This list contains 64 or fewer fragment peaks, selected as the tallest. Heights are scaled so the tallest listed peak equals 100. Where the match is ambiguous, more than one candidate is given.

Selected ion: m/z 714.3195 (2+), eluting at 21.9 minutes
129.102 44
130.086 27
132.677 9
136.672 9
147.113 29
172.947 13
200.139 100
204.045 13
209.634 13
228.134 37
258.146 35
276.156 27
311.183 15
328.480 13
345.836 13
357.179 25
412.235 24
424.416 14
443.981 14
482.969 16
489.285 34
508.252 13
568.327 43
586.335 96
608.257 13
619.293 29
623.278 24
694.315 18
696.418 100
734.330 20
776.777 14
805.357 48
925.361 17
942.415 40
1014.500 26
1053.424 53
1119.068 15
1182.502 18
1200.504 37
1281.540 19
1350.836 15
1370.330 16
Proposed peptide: NIEEHAN(+0.98)EDVEK (confidence 0.99)
Modifications: deamidation on N7; Molecular formula: C58H90N16O26; Error: +2.3 ppm; Explained intensity: 53%; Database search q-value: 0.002; Residues whose order the peaks leave open: N1-I2, E8-D9
Peak assignments: y(1)-18 (129.102); y(1)-17 (130.086); y(1) (147.113); a(2) (200.139); b(2) (228.134); y(2)-18 (258.146); y(2) (276.156); b(3) (357.179); y(5) (619.293); b(5) (623.278); b(6) (694.315); y(6) (734.330); y(7) (805.357); y(8) (942.415); b(9) (1053.424); y(10)-18 (1182.502); y(10) (1200.504); b(11) (1281.540)

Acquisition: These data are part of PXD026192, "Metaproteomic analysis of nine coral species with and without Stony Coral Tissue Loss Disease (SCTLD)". The sample was digested using trypsin. Acquisition was done on Orbitrap Fusion Lumos.